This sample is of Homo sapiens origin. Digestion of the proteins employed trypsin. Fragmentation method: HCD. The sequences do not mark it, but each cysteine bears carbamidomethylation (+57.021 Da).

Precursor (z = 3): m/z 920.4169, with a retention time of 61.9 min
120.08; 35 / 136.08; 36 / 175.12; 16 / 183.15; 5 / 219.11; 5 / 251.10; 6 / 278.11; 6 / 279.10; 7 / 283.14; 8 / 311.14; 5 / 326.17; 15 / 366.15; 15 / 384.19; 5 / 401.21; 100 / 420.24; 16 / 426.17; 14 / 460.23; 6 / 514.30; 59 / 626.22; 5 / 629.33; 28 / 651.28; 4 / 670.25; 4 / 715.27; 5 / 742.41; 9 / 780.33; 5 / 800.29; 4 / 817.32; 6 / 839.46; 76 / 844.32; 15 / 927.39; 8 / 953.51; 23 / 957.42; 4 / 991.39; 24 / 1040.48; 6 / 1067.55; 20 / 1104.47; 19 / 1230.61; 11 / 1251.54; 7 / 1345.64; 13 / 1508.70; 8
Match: FAM(ox)YGEEFIFYDYNNPLDLPER - very strong
Calculated monoisotopic mass: 2758.2261 Da; Precursor mass error: +1.0 ppm; Intensity explained: 95%; From protein: EEF1A lysine methyltransferase 1 (EEF1AKMT1, Q8WVE0); Location: 108-129
Assigned peaks: y3+ (401.21), y7+ (839.46), y4+ (514.30), immonium Y (136.08), immonium F (120.08), y5+ (629.33), b8+ (991.39), y8+ (953.51), y9+ (1067.55), b9+ (1104.47), y1+ (175.12), y7++ (420.24), PLD internal (326.17), b7+ (844.32), b3+ (366.15), FYD internal (426.17), y11+ (1345.64), y10+ (1230.61), y6+ (742.41), FY-CO internal (283.14), y12+ (1508.70), b8-CH4SO+ (927.39), YD internal (279.10), b10+ (1251.54), YD-CO internal (251.10), YN internal (278.11), b9-CH4SO+ (1040.48), y3-NH3+ (384.19), b6+ (715.27), b7-CH4SO+ (780.33), b2+ (219.11), FY internal (311.14), b6-CH4SO+ (651.28)